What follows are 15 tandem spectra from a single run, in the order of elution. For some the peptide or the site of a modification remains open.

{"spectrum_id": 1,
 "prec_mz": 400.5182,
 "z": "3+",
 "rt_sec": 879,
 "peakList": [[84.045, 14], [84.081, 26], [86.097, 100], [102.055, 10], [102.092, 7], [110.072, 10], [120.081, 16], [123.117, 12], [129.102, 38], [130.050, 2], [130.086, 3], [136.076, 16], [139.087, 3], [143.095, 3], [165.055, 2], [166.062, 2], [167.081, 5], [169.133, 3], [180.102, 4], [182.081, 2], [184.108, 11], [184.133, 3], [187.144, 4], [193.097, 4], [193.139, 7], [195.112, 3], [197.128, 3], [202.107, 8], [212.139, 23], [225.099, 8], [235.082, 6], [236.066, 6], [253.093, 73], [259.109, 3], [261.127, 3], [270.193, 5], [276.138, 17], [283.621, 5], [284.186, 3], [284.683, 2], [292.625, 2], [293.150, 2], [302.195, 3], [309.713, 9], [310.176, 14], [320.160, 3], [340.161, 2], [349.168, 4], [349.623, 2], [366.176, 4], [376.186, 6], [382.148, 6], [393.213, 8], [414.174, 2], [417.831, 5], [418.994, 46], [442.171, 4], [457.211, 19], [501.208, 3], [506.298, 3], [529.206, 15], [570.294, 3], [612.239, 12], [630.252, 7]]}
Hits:
- DHFETIM[Oxidation]KY (99%)
Formula: C54H78N12O17S; Intensity explained: 60%; Backbone bonds with an ion: 6 of 8
Assigned peaks: y1 = 182.081, y2 = 310.176, y3 = 457.211, y4 = 570.294, b2 = 253.093, b4 = 529.206, b5 = 630.252, y2-NH3 = 293.150, y3-CH4SO = 393.213, y4-CH4SO = 506.298, b2-H2O = 235.082, b3-H2O = 382.148, b5-H2O = 612.239, a2 = 225.099, a4 = 501.208, internal IM[Oxidation] = 261.127, internal M[Oxidation]K = 276.138, internal HFE = 414.174, E-H2O immonium = 84.045, K-NH3 immonium = 84.081, L/I immonium = 86.097, E immonium = 102.055, H immonium = 110.072, F immonium = 120.081, Y immonium = 136.076

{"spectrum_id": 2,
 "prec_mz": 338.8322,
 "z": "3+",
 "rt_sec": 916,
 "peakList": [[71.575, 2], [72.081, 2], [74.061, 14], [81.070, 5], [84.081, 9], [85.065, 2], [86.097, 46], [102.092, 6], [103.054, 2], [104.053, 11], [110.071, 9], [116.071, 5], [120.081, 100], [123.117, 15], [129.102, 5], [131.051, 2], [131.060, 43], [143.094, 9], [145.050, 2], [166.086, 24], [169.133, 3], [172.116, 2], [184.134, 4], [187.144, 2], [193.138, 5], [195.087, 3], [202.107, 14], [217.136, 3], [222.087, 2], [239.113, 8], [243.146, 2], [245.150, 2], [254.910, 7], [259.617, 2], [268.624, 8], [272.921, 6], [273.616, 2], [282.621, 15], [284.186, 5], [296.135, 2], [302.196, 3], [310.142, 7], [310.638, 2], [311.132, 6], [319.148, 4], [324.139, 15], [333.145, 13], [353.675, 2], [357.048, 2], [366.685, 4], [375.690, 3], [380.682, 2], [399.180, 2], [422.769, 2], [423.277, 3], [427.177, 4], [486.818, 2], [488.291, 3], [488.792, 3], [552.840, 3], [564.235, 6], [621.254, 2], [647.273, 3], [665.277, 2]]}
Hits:
- THGMHTLAF (99%)
Formula: C45H67N13O12S; Intensity explained: 56%; Backbone bonds with an ion: 6 of 8
Assigned peaks: y1 = 166.086, b2 = 239.113, b3 = 296.135, b4 = 427.177, b5 = 564.235, b5 2+ = 282.621, b6 = 665.277, b6 2+ = 333.145, b5-H2O 2+ = 273.616, b6-H2O = 647.273, b6-H2O 2+ = 324.139, b7-H2O 2+ = 380.682, a1 = 74.061, a4 = 399.180, internal HG = 195.087, L/I immonium = 86.097, M immonium = 104.053, H immonium = 110.071, F immonium = 120.081

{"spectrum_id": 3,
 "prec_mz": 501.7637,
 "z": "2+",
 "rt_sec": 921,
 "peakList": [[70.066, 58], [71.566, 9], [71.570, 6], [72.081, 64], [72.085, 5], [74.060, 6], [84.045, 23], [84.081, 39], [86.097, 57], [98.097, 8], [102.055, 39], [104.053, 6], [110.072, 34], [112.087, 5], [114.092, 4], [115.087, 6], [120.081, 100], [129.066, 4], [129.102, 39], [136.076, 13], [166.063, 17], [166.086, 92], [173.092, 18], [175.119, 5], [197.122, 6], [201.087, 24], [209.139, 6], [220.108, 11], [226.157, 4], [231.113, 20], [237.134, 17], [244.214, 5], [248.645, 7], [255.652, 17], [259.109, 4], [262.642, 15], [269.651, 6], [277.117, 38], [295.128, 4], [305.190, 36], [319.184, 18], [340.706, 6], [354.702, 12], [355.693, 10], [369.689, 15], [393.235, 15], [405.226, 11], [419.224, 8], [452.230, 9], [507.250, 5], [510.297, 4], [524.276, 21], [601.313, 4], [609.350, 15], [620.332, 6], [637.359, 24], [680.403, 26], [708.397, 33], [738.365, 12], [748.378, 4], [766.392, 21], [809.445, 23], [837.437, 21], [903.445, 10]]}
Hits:
- VHRMIAEF (99%)
Formula: C45H71N13O11S; Intensity explained: 66%; Backbone bonds with an ion: 7 of 7
Assigned peaks: y1 = 166.086, y2 = 295.128, y6 = 766.392, y7 = 903.445, y7 2+ = 452.230, b2 = 237.134, b3 = 393.235, b4 = 524.276, b4 2+ = 262.642, b5 = 637.359, b5 2+ = 319.184, b6 = 708.397, b6 2+ = 354.702, b7 = 837.437, b7 2+ = 419.224, y2-H2O = 277.117, y6-H2O = 748.378, b4-NH3 = 507.250, b5-NH3 = 620.332, a2 = 209.139, a6 = 680.403, a7 = 809.445, internal AE-CO = 173.092, internal AE = 201.087, V immonium = 72.081, E-H2O immonium = 84.045, L/I immonium = 86.097, E immonium = 102.055, M immonium = 104.053, H immonium = 110.072, R-NH3 immonium = 112.087, F immonium = 120.081

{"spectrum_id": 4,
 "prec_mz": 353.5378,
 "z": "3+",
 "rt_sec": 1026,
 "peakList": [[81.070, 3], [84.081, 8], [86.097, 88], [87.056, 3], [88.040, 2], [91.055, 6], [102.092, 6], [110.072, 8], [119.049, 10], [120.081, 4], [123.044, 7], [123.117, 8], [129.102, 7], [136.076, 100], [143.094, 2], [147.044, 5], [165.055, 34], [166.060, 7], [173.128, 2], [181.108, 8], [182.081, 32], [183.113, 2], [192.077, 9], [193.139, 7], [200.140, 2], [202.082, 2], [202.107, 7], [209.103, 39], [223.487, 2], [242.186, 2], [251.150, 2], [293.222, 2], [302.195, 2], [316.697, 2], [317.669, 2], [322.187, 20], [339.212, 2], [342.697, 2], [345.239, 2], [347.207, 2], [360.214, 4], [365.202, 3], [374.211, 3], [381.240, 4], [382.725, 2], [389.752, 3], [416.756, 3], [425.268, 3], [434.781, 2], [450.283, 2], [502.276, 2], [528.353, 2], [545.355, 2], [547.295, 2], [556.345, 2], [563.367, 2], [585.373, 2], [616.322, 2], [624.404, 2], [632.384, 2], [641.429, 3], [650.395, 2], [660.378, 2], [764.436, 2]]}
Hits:
- AHIKLSNLY (99%)
Formula: C49H79N13O13; Intensity explained: 66%; Backbone bonds with an ion: 7 of 8
Assigned peaks: y1 = 182.081, b2 = 209.103, b3 = 322.187, b4 = 450.283, b5 = 563.367, b6 = 650.395, b7 = 764.436, b7 2+ = 382.725, y6-H2O 2+ = 360.214, y7-H2O 2+ = 416.756, b5-H2O = 545.355, b6-H2O = 632.384, b6-H2O 2+ = 316.697, b7-NH3 2+ = 374.211, a2 = 181.108, internal SN = 202.082, internal IK = 242.186, internal HI = 251.150, K-NH3 immonium = 84.081, L/I immonium = 86.097, N immonium = 87.056, H immonium = 110.072, Y immonium = 136.076

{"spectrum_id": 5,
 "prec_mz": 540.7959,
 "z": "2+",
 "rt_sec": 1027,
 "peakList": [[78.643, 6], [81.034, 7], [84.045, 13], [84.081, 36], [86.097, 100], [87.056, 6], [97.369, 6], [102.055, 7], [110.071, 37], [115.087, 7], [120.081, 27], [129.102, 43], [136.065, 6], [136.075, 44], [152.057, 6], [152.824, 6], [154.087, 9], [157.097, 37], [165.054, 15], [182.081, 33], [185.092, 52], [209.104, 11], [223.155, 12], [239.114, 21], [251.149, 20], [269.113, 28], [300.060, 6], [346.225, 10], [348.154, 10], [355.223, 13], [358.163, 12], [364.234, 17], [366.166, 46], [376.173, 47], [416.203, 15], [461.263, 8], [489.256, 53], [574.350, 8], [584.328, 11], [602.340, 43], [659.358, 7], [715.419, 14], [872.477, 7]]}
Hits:
- THHIIIPSY (99%)
Formula: C51H77N13O13; Intensity explained: 70%; Backbone bonds with an ion: 7 of 8
Assigned peaks: y1 = 182.081, y2 = 269.113, y3 = 366.166, b2 = 239.114, b3 = 376.173, b4 = 489.256, b5 = 602.340, b6 = 715.419, y3-H2O = 348.154, b3-H2O = 358.163, b5-H2O = 584.328, a4 = 461.263, internal PS-CO = 157.097, internal PS = 185.092, internal HI-CO = 223.155, internal HI = 251.149, internal HII = 364.234, L/I immonium = 86.097, H immonium = 110.071, Y immonium = 136.075

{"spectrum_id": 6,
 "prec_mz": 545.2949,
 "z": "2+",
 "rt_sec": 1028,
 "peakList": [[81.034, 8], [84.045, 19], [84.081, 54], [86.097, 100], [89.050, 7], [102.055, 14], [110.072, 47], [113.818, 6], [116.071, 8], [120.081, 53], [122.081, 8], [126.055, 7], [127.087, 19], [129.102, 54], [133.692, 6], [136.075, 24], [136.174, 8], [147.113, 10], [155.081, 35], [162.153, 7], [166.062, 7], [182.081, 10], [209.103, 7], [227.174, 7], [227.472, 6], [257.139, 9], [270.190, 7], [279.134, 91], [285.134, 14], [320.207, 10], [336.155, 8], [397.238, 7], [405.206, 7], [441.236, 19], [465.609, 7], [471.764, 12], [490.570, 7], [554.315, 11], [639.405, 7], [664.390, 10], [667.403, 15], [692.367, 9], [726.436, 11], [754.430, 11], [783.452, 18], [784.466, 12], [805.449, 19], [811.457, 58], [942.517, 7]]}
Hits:
- FHRLLSGPY (99%)
Formula: C52H76N14O12; Intensity explained: 65%; Backbone bonds with an ion: 8 of 8
Assigned peaks: y1 = 182.081, y2 = 279.134, y3 = 336.155, y7 = 805.449, y8 = 942.517, y8 2+ = 471.764, b2 = 285.134, b3 = 441.236, b4 = 554.315, b5 = 667.403, b6 = 754.430, b7 = 811.457, a2 = 257.139, a5 = 639.405, a6 = 726.436, internal GP-CO = 127.087, internal GP = 155.081, internal LL = 227.174, internal RL = 270.190, L/I immonium = 86.097, H immonium = 110.072, F immonium = 120.081, Y immonium = 136.075

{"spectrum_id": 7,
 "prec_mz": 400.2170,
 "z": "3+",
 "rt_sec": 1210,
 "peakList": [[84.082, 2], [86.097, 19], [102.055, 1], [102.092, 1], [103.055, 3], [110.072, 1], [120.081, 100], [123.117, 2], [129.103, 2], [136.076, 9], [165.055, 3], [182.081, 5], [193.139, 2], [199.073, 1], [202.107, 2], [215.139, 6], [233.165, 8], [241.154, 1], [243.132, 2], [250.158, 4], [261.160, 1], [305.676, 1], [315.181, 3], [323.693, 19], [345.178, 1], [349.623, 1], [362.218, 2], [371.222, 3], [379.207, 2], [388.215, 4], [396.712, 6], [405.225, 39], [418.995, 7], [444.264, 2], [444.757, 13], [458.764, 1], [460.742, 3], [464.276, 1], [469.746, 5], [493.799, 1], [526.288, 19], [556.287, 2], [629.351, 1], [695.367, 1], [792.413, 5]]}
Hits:
- FLEPRARFY (99%)
Formula: C58H83N15O13; Intensity explained: 71%; Backbone bonds with an ion: 6 of 8
Assigned peaks: y1 = 182.081, y3 2+ = 243.132, y4 = 556.287, y6 2+ = 405.225, y7 2+ = 469.746, y8 2+ = 526.288, b2 = 261.160, y5-NH3 = 695.367, y6-NH3 = 792.413, y6-NH3 2+ = 396.712, y7-H2O 2+ = 460.742, a2 = 233.165, L/I immonium = 86.097, E immonium = 102.055, F immonium = 120.081, Y immonium = 136.076

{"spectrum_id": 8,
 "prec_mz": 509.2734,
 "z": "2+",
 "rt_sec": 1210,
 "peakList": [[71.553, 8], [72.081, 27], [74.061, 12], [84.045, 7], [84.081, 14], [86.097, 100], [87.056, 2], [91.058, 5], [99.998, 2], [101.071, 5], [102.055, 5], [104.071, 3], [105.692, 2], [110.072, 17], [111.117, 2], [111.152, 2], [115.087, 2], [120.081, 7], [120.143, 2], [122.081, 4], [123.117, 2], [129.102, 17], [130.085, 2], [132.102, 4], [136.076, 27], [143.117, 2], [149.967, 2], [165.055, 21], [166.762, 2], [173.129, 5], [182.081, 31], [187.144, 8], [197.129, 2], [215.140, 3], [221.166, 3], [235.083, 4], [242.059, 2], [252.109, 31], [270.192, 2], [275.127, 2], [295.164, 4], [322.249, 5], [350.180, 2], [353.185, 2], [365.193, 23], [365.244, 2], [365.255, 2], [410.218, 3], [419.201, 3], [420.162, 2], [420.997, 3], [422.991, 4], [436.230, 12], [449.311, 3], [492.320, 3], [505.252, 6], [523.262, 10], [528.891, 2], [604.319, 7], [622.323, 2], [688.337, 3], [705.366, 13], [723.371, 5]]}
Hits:
- NHIASVTLY (99%)
Formula: C46H72N12O14; Intensity explained: 68%; Backbone bonds with an ion: 6 of 8
Assigned peaks: y1 = 182.081, y2 = 295.164, b2 = 252.109, b3 = 365.193, b4 = 436.230, b5 = 523.262, b7 = 723.371, b2-NH3 = 235.083, b4-NH3 = 419.201, b5-H2O = 505.252, b6-H2O = 604.319, b7-H2O = 705.366, b7-H2O 2+ = 353.185, b8-NH3 2+ = 410.218, a1 = 87.056, internal TL-CO = 187.144, internal TL-H2O = 197.129, internal TL = 215.140, V immonium = 72.081, T immonium = 74.061, L/I immonium = 86.097, H immonium = 110.072, Y immonium = 136.076

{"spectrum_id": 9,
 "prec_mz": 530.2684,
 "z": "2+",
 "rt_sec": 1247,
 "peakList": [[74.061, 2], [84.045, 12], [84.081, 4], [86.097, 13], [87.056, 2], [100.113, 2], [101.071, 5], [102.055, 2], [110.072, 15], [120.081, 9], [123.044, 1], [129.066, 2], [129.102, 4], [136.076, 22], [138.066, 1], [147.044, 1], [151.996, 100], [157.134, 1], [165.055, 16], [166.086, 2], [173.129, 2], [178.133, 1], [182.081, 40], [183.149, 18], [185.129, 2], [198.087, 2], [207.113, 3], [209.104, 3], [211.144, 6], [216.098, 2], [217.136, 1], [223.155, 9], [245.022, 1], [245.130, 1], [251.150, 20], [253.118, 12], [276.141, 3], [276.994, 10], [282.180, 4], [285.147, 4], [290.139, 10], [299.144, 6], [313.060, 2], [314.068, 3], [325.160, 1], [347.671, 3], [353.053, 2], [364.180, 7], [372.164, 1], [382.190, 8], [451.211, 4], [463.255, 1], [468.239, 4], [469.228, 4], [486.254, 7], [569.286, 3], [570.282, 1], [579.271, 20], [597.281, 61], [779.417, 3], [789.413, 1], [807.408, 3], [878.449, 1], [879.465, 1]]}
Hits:
- HLMSQPLAY (99%)
Formula: C48H74N12O13S; Intensity explained: 60%; Backbone bonds with an ion: 6 of 8
Assigned peaks: y1 = 182.081, y2 = 253.118, y4 = 463.255, b2 = 251.150, b3 = 382.190, b5 = 597.281, b5 2+ = 299.144, b6 2+ = 347.671, b8 = 878.449, b3-H2O = 364.180, b4-H2O = 451.211, b5-H2O = 579.271, b5-H2O 2+ = 290.139, b7-H2O = 789.413, a2 = 223.155, a5 = 569.286, internal LA-CO = 157.134, internal PL-CO = 183.149, internal LA = 185.129, internal SQ-H2O = 198.087, internal PL = 211.144, internal SQ = 216.098, internal LM-CO = 217.136, internal LM = 245.130, internal PLA = 282.180, Q-NH3 immonium = 84.045, L/I immonium = 86.097, Q immonium = 101.071, H immonium = 110.072, Y immonium = 136.076

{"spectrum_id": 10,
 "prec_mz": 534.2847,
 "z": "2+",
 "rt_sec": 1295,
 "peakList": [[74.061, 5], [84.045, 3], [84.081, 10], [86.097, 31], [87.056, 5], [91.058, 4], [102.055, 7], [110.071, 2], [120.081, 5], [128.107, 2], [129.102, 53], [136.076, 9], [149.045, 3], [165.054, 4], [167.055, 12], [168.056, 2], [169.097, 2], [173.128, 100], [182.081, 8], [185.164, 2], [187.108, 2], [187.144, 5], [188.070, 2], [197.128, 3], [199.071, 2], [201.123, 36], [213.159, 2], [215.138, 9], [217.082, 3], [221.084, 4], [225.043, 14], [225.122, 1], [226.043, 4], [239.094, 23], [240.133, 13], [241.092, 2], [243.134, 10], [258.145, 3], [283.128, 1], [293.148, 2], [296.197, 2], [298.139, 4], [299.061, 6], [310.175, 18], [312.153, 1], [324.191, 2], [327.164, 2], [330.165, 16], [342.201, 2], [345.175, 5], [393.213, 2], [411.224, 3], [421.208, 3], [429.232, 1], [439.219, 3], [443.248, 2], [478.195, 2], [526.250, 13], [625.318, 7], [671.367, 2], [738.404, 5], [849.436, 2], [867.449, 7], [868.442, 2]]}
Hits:
- SLELVSEKY (99%)
Formula: C48H78N10O17; Intensity explained: 66%; Backbone bonds with an ion: 7 of 8
Assigned peaks: y1 = 182.081, y2 = 310.175, y3 = 439.219, y4 = 526.250, y5 = 625.318, y6 = 738.404, y7 = 867.449, b2 = 201.123, b3 = 330.165, b4 = 443.248, y2-NH3 = 293.148, y3-H2O = 421.208, y7-H2O = 849.436, b3-H2O = 312.153, a2 = 173.128, internal VS-H2O = 169.097, internal LV-CO = 185.164, internal VS = 187.108, internal SE-H2O = 199.071, internal LV = 213.159, internal LE-CO = 215.138, internal SE = 217.082, internal LE-H2O = 225.122, internal EK-H2O = 240.133, internal LE = 243.134, internal EK = 258.145, internal ELV-H2O = 324.191, internal SEK-H2O = 327.164, internal ELV = 342.201, internal SEK = 345.175, internal ELVS = 429.232, E-H2O immonium = 84.045, K-NH3 immonium = 84.081, L/I immonium = 86.097, E immonium = 102.055, Y immonium = 136.076

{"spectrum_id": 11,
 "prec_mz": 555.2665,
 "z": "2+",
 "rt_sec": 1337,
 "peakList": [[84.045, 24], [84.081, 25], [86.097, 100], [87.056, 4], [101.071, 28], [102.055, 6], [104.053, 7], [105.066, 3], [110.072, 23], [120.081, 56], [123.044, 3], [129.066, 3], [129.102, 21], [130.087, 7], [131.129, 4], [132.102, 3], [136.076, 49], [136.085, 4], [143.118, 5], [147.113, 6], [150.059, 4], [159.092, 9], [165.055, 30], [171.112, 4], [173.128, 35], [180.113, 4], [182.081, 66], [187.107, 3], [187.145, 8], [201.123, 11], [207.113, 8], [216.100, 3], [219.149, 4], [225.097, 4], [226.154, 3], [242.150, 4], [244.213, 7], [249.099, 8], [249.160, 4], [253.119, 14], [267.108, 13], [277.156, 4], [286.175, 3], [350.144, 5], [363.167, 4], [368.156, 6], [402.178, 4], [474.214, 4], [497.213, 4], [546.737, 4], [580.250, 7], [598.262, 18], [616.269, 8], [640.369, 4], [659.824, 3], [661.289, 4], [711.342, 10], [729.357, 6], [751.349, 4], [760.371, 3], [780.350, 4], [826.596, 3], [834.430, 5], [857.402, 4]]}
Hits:
- EHTFTIQAY (99%)
Formula: C51H72N12O16; Intensity explained: 60%; Backbone bonds with an ion: 6 of 8
Assigned peaks: y1 = 182.081, y2 = 253.119, b2 = 267.108, b3 = 368.156, b5 = 616.269, b6 = 729.357, y3-H2O = 363.167, b2-H2O = 249.099, b3-H2O = 350.144, b4-H2O = 497.213, b5-H2O = 598.262, b6-H2O = 711.342, a1 = 102.055, internal IQ = 242.150, E-H2O immonium = 84.045, L/I immonium = 86.097, Q immonium = 101.071, H immonium = 110.072, F immonium = 120.081, Y immonium = 136.076

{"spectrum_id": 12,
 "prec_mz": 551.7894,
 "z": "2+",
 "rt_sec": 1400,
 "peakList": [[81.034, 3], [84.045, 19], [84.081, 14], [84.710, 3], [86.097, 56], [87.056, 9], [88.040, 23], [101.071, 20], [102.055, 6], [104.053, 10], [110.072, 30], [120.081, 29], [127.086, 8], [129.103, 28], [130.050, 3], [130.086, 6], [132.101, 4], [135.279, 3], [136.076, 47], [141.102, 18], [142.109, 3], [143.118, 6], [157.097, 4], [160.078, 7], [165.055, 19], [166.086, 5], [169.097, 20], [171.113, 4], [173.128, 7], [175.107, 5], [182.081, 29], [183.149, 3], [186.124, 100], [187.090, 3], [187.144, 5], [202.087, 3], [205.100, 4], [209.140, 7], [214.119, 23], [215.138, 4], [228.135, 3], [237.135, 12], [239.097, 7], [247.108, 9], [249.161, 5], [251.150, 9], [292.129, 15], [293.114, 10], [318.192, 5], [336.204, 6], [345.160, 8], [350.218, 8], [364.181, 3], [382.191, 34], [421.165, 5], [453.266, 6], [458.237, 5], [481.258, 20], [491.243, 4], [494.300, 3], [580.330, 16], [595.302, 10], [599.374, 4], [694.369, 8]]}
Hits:
- NVMIHVVQY (98%)
Formula: C50H79N13O13S; Intensity explained: 60%; Backbone bonds with an ion: 5 of 8
Assigned peaks: y1 = 182.081, b2 = 214.119, b3 = 345.160, b5 = 595.302, b6 = 694.369, y2-H2O = 292.129, y2-NH3 = 293.114, a1 = 87.056, a2 = 186.124, internal HV-CO = 209.140, internal VQ = 228.135, internal HV = 237.135, internal IH = 251.150, internal HVV = 336.204, internal IHV = 350.218, internal MIH = 382.191, internal VMIH = 481.258, Q-NH3 immonium = 84.045, L/I immonium = 86.097, Q immonium = 101.071, M immonium = 104.053, H immonium = 110.072, Y immonium = 136.076

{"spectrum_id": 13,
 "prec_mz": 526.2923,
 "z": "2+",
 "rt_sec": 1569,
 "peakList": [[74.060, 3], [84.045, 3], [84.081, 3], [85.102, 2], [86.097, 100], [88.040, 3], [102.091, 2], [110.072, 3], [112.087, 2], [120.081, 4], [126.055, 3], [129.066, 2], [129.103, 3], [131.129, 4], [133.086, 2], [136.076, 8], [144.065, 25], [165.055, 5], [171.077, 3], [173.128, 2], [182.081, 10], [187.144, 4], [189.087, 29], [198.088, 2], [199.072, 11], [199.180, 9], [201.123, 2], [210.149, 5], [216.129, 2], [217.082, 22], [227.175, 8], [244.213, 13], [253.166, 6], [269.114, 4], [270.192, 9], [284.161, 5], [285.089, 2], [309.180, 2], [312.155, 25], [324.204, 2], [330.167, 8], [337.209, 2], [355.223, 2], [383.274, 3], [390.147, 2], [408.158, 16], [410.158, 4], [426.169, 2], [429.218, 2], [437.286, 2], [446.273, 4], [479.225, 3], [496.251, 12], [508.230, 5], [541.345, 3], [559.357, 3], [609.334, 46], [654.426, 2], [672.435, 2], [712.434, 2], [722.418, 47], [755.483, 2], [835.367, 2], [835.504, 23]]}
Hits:
- DTLLIRASY (99%)
Formula: C47H78N12O15; Intensity explained: 70%; Backbone bonds with an ion: 7 of 8
Assigned peaks: y1 = 182.081, y2 = 269.114, y4 = 496.251, y5 = 609.334, y6 = 722.418, y7 = 835.504, b2 = 217.082, b3 = 330.167, b6 = 712.434, y4-NH3 = 479.225, b2-H2O = 199.072, b3-H2O = 312.155, a1 = 88.040, a2 = 189.087, internal LL-CO = 199.180, internal LL = 227.175, internal IR = 270.192, internal LIR = 383.274, T immonium = 74.060, L/I immonium = 86.097, R-NH3 immonium = 112.087, Y immonium = 136.076

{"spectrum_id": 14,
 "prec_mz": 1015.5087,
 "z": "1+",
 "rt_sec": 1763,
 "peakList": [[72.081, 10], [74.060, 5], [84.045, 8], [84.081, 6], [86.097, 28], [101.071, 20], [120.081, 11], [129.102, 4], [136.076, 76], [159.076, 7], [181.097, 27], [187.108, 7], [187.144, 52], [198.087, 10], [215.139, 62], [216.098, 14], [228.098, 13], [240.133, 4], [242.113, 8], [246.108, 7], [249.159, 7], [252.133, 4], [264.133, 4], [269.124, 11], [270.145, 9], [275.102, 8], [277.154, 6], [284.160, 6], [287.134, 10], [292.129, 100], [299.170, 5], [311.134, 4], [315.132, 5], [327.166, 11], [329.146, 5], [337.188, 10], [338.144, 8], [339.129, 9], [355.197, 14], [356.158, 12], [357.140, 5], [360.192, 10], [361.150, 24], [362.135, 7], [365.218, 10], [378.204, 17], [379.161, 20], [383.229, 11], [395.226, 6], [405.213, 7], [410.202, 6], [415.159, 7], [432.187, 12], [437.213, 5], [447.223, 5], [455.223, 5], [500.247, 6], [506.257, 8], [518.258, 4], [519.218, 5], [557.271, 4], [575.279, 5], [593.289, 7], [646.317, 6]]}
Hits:
- TIYQSASVF (98%)
Formula: C47H70N10O15; Intensity explained: 49%; Backbone bonds with an ion: 4 of 8
Assigned peaks: b2 = 215.139, b3 = 378.204, b4 = 506.257, b5 = 593.289, y4-H2O = 405.213, b5-H2O = 575.279, b6-H2O = 646.317, a1 = 74.060, a2 = 187.144, internal SAS-H2O = 228.098, internal SAS = 246.108, internal QSA-H2O = 269.124, internal QSA = 287.134, internal YQS-H2O = 361.150, internal YQS = 379.161, V immonium = 72.081, Q-NH3 immonium = 84.045, L/I immonium = 86.097, Q immonium = 101.071, F immonium = 120.081, Y immonium = 136.076

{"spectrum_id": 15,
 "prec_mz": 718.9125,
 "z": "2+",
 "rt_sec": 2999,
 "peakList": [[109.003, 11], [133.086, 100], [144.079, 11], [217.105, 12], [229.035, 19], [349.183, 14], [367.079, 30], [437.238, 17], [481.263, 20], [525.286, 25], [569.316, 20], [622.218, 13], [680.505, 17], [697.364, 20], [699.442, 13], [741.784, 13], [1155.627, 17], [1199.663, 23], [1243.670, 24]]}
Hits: no peptide assigned

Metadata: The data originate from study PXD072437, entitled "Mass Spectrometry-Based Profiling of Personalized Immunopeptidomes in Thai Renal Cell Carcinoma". Derived from Homo sapiens. Tissue pulverised and lysed; HLA class I complexes immunopurified with W6/32 antibody on Protein G; peptides eluted in 10% acetic acid; offline RP-HPLC into 11 pooled fractions; nano LC-MS/MS on Q Exactive, label-free. Peptides analyzed as is, no protease digest. Data were collected on Q Exactive HF.